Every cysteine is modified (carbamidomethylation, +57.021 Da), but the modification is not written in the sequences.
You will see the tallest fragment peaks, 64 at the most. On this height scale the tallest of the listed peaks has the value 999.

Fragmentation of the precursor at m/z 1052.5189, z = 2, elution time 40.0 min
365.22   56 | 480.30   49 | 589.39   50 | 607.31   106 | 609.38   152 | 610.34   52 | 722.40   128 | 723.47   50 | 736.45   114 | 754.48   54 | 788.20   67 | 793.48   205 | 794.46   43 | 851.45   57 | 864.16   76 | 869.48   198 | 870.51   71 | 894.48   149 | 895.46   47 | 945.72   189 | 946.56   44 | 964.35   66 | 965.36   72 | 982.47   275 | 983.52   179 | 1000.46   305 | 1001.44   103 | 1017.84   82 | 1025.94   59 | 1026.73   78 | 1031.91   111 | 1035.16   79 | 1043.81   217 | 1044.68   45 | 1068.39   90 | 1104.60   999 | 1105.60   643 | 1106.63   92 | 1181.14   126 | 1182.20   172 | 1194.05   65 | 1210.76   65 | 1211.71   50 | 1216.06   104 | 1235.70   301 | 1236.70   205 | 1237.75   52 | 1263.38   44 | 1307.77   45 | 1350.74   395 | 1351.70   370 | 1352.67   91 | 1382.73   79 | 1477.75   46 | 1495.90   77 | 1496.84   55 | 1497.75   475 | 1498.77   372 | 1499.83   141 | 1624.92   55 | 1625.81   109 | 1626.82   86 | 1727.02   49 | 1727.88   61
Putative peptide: LTYTQFDMPLTAIEDFAK (99%)
Precursor error: -0.1 ppm | Explained intensity: 78% | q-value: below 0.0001 | Order not fixed by the main ion series: L1-T2, P9-L10, F16-K18
Ion assignments: {"1104.60": "y10", "1105.60": "y10 isotope", "1497.75": "y13", "1350.74": "y12", "1498.77": "y13 isotope", "1351.70": "y12 isotope", "1000.46": "b8", "1235.70": "y11", "982.47": "b8-H2O", "1043.81": "precursor-H2O 2+", "793.48": "y7", "1236.70": "y11 isotope", "869.48": "b7", "945.72": "y16 2+", "609.38": "y5", "894.48": "y8", "722.40": "y6", "736.45": "b6-H2O", "1625.81": "y14", "607.31": "b5", "1001.44": "b8 isotope", "1626.82": "y14 isotope", "1382.73": "b12", "1495.90": "b13", "864.16": "y15 2+", "870.51": "b7 isotope", "1210.76": "b10", "851.45": "b7-H2O", "365.22": "y3", "1496.84": "b13 isotope", "1624.92": "b14", "754.48": "b6", "610.34": "y5 isotope", "1211.71": "b10 isotope", "589.39": "b5-H2O", "723.47": "y6 isotope", "480.30": "y4", "895.46": "y8 isotope", "1477.75": "b13-H2O", "794.46": "y7 isotope"}

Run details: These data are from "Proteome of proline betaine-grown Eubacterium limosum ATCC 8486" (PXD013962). Taxonomy: Eubacterium limosum. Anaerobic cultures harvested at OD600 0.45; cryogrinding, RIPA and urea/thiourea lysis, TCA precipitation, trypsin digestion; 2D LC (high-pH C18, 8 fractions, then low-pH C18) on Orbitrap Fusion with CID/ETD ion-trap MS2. Proteins were digested with trypsin. Measurements were performed with Orbitrap Fusion as the instrument. Fragments were measured at unit resolution, so match them within 0.5 m/z.